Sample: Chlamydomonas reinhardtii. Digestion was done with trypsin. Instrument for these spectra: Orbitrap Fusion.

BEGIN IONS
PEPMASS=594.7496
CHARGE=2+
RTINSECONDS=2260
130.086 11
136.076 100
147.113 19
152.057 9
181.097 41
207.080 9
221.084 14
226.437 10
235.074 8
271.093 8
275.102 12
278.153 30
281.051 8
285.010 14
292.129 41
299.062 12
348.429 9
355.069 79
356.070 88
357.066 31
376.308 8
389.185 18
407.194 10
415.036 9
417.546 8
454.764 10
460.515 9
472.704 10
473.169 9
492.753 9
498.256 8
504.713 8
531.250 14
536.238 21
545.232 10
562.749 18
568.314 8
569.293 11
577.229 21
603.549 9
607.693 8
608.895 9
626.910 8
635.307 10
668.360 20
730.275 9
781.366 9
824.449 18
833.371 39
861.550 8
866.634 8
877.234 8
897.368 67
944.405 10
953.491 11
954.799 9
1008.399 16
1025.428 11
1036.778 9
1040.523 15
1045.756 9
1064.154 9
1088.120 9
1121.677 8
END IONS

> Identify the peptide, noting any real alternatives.
1. YQDM(ox)VEEMK (0.99)

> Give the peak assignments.
  147.113 y(1)
  278.153 y(2)
  407.194 y(3)
  536.238 y(4)
  635.307 y(5)
  897.368 y(7)
  1025.428 y(8)
  292.129 b(2)
  130.086 y(1)-17
  389.185 y(3)-18
  833.371 y(7)-64
  1008.399 y(8)-17
  275.102 b(2)-17
  562.749 precursor-64^2
  136.076 Y immonium
Likely co-fragmented peptide: M(ox)SEGVVATSYK [z=2] - b(2) 235.074, y(4) 498.256, y(5) 569.293, y(6) 668.360, y(8) 824.449, y(9) 953.491, y(10) 1040.523